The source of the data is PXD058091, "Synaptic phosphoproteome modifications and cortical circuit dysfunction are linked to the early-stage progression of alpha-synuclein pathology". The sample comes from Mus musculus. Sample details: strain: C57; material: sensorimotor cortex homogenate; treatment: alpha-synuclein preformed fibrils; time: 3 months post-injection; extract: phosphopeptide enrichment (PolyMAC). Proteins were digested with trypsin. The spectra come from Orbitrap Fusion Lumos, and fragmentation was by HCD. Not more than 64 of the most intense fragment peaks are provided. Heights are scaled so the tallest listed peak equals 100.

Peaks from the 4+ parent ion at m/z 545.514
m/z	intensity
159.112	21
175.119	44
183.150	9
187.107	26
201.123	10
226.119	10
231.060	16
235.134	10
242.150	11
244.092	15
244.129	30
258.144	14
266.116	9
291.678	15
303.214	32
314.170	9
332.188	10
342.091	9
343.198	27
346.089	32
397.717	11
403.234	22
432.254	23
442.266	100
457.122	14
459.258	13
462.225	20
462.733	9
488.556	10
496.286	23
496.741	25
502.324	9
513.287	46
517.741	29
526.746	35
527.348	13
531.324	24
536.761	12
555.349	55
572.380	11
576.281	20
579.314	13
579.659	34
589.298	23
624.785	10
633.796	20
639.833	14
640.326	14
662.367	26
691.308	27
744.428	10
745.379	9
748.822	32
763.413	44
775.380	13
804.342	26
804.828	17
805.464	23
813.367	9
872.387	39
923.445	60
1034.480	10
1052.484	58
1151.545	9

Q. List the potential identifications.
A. KDVVIQDDDVEC[+57.0215]TMVEKR
Match confidence: very strong, 99%

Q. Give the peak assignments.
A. 175.119: y1, 303.214: y2, 432.254: y3, 531.324: y4, 662.367: y5, 763.413: y6, 923.445: y7, 462.225: y7++, 1052.484: y8, 526.746: y8++, 1151.545: y9, 576.281: y9++, 633.796: y10++, 691.308: y11++, 748.822: y12++, 244.129: b2, 343.198: b3, 442.266: b4, 555.349: b5, 1034.480: y8-H2O, 517.741: y8-H2O++, 624.785: y10-H2O++, 804.342: y13-NH3++, 226.119: b2-H2O, 231.060: internal-DD, 242.150: internal-IQ, 244.092: internal-QD, 258.144: internal-EK, 314.170: internal-DVV, 346.089: internal-DDD

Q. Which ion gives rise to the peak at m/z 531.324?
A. The ion at m/z 531.324 is y4, corresponding to the last 4 residues (VEKR), charge 1+.

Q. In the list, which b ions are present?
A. b2, b3, b4 and b5.

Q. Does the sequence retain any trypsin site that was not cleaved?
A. Yes; the enzyme missed 2, after K1 and K17.